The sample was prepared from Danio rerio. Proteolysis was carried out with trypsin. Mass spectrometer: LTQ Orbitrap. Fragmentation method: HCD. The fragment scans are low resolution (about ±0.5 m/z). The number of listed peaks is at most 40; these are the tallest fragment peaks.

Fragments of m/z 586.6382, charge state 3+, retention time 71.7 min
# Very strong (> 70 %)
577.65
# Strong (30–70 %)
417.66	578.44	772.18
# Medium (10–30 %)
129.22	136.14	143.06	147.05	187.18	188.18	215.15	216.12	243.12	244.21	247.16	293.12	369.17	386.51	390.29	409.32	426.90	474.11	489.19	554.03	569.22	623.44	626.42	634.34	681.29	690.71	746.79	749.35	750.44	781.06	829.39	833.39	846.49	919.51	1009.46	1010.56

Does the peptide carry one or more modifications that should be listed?
No.

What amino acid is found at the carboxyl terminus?
K = lysine.

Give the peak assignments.
136.14: imm(Y)
147.05: y1+
188.18: a2+
216.12: b2+
390.29: y4+
417.66: y11+++
489.19: y5+
569.22: y10++
690.71: y12++
749.35: b6+
772.18: y13++
846.49: y8+
1009.46: y9+
1010.56: y9+ iso1

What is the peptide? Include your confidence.
NTYEIKYEDLVATAK (firm, 99%)

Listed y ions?
y1, y4, y5, y8, y9, y10, y11, y12 and y13.

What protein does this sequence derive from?
Apolipoprotein Bb, tandem duplicate 1 isoform X1 (apobb.1, A0A8M2B7H0), residues 1724 to 1738.

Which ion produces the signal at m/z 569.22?
m/z: 569.22 | Ion: y10++ | Description: the last 10 residues (KYEDLVATAK), charge 2+